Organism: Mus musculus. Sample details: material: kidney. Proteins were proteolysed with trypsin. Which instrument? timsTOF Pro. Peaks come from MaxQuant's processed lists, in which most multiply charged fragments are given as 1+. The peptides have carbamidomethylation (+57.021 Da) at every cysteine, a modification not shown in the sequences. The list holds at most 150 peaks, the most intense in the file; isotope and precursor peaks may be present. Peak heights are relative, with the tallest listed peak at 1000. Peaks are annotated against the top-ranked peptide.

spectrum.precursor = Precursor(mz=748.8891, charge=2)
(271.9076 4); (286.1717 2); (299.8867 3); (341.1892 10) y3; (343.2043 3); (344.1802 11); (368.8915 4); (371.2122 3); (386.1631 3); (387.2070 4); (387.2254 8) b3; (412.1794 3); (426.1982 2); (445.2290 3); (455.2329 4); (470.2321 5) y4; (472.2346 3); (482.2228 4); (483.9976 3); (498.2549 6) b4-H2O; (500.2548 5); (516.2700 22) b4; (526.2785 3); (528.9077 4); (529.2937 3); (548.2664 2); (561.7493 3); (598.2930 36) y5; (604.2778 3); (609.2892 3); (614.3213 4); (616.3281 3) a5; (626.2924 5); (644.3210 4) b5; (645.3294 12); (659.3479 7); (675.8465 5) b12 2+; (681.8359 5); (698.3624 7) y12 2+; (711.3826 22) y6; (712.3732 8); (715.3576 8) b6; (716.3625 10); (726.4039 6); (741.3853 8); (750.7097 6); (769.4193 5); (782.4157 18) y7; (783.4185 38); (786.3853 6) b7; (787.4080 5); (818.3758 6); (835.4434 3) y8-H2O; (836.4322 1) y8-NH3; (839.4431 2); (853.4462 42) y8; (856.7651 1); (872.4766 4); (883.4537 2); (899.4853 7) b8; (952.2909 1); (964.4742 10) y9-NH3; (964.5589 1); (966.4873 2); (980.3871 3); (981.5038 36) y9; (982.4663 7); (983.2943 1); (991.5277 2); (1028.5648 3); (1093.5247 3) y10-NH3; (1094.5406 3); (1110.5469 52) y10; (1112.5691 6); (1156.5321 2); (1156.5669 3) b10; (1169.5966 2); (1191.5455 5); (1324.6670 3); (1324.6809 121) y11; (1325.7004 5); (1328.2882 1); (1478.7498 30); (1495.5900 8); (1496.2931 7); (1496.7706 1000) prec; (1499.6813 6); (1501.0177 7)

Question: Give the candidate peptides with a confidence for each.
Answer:
1. TAK(hib)EQAALQEGHK (confidence 90%)

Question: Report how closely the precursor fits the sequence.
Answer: Taking 748.8888 as the calculated m/z, the error equals +0.4 ppm.